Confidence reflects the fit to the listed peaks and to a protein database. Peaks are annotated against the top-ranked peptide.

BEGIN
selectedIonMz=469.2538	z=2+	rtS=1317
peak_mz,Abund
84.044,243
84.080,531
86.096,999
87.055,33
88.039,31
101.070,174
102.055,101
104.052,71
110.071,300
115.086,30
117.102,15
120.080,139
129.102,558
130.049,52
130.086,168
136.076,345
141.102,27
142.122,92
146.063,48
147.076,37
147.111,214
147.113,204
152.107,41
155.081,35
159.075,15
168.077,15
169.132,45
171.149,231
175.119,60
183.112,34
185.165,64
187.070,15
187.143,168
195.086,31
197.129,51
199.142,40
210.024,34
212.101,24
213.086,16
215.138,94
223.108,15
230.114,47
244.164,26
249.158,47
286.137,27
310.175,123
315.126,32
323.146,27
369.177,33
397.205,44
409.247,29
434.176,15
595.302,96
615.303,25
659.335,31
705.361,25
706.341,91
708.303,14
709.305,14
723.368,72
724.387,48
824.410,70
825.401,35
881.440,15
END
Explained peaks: 147.11 -> y1 | 310.18 -> y2 | 409.25 -> y3 | 595.30 -> y5 | 723.37 -> y6 | 824.41 -> y7 | 215.14 -> b2 | 129.10 -> y1-H2O | 130.09 -> y1-NH3 | 705.36 -> y6-H2O | 706.34 -> y6-NH3 | 197.13 -> b2-H2O | 187.14 -> a2 | 286.14 -> int GEV | 84.04 -> imm E-H2O | 84.08 -> imm K-NH3 | 86.10 -> imm L/I | 101.07 -> imm Q | 102.06 -> imm E | 136.08 -> imm Y
Candidate: LTQGEVYK, confident
Modified residues: none
Chemical formula: C42H68N10O14
Mass error: +1.5 ppm
Share of listed intensity explained: 65%
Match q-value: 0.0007
Protein match: Fatty acid synthase (Fasn, P19096)

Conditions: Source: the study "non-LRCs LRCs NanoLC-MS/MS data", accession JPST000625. The sample analysed here came from Mus musculus. Sample details: material: neural progenitor cells (CD133+CD24–), lateral ganglionic eminence; genotype: Tet-on H2B-GFP transgenic; treatment: doxycycline pulse at E9.5; time: embryonic day 17.5. The proteins were cleaved with trypsin. The instrument used was Q Exactive.